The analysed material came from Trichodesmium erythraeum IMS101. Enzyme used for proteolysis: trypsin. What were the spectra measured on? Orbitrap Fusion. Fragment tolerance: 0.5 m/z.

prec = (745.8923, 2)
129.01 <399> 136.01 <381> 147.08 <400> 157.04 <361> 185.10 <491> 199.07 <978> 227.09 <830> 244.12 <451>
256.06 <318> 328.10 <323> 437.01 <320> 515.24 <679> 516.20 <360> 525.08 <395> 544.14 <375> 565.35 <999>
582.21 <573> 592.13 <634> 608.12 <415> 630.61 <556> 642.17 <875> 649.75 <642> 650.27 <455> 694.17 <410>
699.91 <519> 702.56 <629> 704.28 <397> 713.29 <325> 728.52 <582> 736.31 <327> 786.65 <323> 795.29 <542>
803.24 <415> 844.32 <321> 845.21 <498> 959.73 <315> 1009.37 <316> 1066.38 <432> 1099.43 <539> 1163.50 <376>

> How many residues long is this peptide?
Peptide length = 14 residues.

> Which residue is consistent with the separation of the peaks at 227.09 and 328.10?
The residue matching the gap of 101.01 is threonine (T), residue mass 101.05.

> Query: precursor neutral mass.
Multiplying (m/z − 1.00728) by 2 gives a neutral mass of 1489.770 Da.

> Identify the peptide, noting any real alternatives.
ILTPGTLTDDGM[Oxidation]LK (high)

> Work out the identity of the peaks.
199.07 a2
227.09 b2
582.21 y11^2+
795.29 y7
1066.38 y10
694.17 y6
147.08 y1
129.01 y1-H2O
1163.50 y11
328.10 b3
1009.37 y9

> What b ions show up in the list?
b2 and b3.

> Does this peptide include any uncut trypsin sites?
No missed cleavages.

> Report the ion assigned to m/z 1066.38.
What appears at m/z 1066.38 is y10, namely the last 10 residues (GTLTDDGMLK), charge 1+.

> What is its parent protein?
DNA mismatch repair protein MutS (mutS, Q10YG4), residues 145 to 158.